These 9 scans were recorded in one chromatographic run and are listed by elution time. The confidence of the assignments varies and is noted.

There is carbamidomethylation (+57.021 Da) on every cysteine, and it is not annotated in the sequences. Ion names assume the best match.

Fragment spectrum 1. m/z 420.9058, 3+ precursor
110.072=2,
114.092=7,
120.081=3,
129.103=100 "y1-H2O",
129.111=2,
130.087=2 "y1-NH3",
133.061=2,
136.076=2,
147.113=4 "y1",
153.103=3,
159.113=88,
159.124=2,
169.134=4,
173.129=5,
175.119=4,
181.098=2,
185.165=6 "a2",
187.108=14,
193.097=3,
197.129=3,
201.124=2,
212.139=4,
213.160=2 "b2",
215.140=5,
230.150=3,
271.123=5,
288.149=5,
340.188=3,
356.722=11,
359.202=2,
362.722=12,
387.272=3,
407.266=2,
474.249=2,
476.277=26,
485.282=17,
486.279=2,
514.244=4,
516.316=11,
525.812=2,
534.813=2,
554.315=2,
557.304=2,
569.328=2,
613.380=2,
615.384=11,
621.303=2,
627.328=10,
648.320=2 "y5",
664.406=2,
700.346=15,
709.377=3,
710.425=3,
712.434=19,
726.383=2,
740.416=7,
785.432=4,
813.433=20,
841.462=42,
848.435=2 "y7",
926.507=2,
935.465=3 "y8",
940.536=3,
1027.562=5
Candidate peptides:
1. IVISTVDEKEK: favoured

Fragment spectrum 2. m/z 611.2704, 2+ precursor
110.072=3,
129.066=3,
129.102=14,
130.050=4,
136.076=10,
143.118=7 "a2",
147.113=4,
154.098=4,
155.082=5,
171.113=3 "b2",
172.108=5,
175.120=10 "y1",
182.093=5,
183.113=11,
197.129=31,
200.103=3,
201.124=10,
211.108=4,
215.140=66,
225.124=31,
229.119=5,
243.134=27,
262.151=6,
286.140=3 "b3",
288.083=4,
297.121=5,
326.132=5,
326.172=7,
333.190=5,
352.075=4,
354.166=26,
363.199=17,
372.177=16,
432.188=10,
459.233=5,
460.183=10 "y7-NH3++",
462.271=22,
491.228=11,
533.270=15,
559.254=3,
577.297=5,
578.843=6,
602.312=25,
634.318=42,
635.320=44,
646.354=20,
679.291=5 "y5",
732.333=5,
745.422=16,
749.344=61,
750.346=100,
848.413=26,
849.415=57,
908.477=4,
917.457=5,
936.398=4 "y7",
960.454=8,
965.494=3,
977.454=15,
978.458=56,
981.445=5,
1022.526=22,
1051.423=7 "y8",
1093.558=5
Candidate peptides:
1. AVDWACQTDR: outside chance
Further peaks fit a co-eluting peptide: ELEVDGDVTSR (2+), giving b2 243.13, y2 262.15, y3 363.20, b3 372.18, y4 462.27, y5 577.30, y6 634.32, y7 749.34, y8 848.41, y9 977.45

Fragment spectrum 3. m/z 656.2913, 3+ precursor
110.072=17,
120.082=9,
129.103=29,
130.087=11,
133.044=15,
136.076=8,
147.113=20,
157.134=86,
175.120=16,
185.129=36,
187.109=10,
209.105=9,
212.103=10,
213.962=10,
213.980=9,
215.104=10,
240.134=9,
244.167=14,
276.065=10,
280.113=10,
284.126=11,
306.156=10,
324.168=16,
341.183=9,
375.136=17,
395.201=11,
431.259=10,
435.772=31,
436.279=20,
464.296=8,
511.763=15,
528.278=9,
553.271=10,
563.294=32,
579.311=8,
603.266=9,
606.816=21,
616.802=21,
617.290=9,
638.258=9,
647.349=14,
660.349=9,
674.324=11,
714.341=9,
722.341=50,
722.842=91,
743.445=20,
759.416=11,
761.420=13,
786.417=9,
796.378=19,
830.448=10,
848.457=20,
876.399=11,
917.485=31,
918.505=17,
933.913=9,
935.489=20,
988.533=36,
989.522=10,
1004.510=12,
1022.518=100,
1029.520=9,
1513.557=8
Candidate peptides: no reliable match

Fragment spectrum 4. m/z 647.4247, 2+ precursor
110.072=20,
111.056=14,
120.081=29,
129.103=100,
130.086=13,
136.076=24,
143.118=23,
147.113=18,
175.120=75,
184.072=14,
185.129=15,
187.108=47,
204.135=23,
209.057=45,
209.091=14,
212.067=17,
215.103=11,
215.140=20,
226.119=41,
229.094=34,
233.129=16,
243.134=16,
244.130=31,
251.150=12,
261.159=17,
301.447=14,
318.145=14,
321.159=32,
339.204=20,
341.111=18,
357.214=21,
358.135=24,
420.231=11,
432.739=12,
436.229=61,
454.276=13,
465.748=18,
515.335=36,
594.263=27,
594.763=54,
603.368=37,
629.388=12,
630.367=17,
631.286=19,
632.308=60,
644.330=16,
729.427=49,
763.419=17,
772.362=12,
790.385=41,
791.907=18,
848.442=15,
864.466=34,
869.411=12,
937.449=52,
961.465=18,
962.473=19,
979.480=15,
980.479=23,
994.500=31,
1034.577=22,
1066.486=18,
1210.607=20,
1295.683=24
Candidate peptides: unassigned

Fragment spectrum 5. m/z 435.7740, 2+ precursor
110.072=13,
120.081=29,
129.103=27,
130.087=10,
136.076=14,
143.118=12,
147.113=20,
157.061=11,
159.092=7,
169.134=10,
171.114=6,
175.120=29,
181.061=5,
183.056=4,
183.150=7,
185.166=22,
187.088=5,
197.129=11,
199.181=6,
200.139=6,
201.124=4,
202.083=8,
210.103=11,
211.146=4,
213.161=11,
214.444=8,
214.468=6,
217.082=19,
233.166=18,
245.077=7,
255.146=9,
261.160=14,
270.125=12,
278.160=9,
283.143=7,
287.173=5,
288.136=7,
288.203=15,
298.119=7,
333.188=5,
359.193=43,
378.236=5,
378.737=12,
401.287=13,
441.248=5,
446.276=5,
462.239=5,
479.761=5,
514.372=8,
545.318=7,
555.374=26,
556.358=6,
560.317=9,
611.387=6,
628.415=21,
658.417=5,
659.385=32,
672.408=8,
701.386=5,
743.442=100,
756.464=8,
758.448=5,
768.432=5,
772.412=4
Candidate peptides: no reliable match

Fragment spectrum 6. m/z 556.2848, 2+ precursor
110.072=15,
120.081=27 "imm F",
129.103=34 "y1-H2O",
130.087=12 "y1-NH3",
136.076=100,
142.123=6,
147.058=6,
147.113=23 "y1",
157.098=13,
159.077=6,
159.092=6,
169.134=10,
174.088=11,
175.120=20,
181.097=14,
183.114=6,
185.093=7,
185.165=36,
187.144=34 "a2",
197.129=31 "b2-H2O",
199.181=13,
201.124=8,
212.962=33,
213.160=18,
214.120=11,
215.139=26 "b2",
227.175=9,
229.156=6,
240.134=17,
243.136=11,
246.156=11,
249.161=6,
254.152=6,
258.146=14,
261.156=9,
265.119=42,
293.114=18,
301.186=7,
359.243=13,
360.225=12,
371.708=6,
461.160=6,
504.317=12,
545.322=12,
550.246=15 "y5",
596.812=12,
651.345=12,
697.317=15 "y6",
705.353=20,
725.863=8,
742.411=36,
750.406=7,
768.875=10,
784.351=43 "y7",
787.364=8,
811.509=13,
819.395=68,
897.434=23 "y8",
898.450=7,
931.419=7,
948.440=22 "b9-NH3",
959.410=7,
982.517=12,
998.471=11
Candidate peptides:
1. LTISFSSNDK: secure
Precursor error: -0.6 ppm
Backbone bonds with an ion: 5 of 9
Taxon: Danio rerio
Residues the ladder does not order: L1-T2, S6-D9
Further peaks fit a co-eluting peptide: YENCWLAR (2+), giving y1 175.12, y2 246.16, b2 293.11, y3 359.24, y4 545.32, y5 705.35, y6 819.40

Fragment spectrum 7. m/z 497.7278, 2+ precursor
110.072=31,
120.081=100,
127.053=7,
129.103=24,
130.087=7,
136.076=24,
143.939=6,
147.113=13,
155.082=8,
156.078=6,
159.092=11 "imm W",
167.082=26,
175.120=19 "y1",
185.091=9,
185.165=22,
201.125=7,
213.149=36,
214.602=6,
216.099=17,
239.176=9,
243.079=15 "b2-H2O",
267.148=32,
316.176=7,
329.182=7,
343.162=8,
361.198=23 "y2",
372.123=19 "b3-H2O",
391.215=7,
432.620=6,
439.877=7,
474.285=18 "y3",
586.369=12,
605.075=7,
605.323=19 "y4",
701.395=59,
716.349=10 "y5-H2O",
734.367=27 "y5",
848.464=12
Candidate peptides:
1. EMEMLWR: probable
Precursor error: -0.2 ppm
Backbone bonds with an ion: 5 of 6
Taxon: Danio rerio
Residues the ladder does not order: E1-M2

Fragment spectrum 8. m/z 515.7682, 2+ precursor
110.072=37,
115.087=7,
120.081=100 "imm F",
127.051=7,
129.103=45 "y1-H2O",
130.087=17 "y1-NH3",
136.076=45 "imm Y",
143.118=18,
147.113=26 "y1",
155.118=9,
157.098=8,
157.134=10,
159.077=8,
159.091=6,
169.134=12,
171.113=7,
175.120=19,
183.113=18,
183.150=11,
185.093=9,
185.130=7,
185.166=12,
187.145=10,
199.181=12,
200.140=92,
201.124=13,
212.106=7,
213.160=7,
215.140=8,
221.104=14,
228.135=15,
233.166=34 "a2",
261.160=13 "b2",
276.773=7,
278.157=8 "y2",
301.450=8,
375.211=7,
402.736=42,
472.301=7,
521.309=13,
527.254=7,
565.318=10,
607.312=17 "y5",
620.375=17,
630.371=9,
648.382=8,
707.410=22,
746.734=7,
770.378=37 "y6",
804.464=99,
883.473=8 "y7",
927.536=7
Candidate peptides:
1. FLYSELMK: probable
Precursor error: +1.3 ppm
Backbone bonds with an ion: 5 of 7
Taxon: Danio rerio
Residues the ladder does not order: S4-L6
Further peaks fit a co-eluting peptide: NLPSVGGFLK (2+), giving b2 228.14, y5 521.31, y6 620.38, y7 707.41, y8 804.46

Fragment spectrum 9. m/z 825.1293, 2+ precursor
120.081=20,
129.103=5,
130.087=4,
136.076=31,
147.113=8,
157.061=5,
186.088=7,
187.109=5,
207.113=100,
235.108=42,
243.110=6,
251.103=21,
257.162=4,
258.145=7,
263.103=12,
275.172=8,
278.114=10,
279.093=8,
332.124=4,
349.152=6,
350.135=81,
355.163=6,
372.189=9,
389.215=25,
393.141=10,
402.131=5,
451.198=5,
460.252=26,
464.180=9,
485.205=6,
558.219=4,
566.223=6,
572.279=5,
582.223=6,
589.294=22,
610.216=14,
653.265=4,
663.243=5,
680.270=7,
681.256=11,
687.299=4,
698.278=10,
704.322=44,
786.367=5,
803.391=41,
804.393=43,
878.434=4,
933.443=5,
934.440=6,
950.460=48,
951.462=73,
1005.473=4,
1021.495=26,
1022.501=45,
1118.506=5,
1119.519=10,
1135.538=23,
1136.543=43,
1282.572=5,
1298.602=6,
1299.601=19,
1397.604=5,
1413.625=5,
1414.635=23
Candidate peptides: unassigned
Seems to contain ions of: SFDYNAFVDEANQK (2+), giving y1 147.11, b2 235.11, y2 275.17, b3 350.14, y3 389.22, y4 460.25, y5 589.29, b6 698.28, y6 704.32, y7 803.39, y8 950.46, y9 1021.50, y10 1135.54, y11 1298.60, y12 1413.63

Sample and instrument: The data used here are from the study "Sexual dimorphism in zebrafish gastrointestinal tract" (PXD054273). Sample from Danio rerio. GI tract homogenized in 1% SDS with sonication; proteins run ~2 cm into 12% SDS-PAGE, in-gel reduction, alkylation and trypsin digestion; peptides extracted with formic acid/acetonitrile; label-free LC-MS/MS on Q Exactive HF. Recorded for this sample: material: gastrointestinal tract. Proteolytic enzyme: trypsin. Instrument: Q Exactive HF; fragmentation: HCD.